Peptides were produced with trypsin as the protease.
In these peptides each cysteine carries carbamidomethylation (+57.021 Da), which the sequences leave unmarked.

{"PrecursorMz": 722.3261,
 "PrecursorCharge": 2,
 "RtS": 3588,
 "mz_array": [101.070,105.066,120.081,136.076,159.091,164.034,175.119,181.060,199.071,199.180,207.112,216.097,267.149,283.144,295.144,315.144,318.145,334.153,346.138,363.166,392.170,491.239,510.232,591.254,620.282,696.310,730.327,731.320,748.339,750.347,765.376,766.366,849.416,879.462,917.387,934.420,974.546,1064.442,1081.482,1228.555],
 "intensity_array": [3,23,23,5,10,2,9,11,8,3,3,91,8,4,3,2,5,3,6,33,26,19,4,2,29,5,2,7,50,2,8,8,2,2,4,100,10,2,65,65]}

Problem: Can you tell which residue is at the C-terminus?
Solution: The residue is arginine (R).

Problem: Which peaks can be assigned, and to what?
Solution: Q immonium = 101.07, F immonium = 120.08, W immonium = 159.09, y1 = 175.12, b2-17 = 199.07, b2 = 216.10, int FF-28 = 267.15, int FF = 295.14, int WQ = 315.14, int FW = 334.15, b3-17 = 346.14, b3 = 363.17, y3 = 392.17, y4 = 491.24, b4 = 510.23, int FWQE = 591.25, y5 = 620.28, b5 = 696.31, y6-18 = 730.33, y6-17 = 731.32, y6 = 748.34, y7-17 = 917.39, y7 = 934.42, y8 = 1081.48, y9 = 1228.56

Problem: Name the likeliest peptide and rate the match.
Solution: SQFFWQEVGCR
Posterior probability: 0.99

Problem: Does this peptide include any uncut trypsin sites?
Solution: Missed sites: 0.

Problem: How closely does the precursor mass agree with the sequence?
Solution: By calculation the m/z is 722.3273, which means an error of -1.7 ppm.

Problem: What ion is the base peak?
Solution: The ion y7 gives the peak at m/z 934.420; it corresponds to the last 7 residues (WQEVGCR), charge 1+.

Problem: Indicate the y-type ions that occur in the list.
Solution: y1, y3, y4, y5, y6, y7, y8 and y9.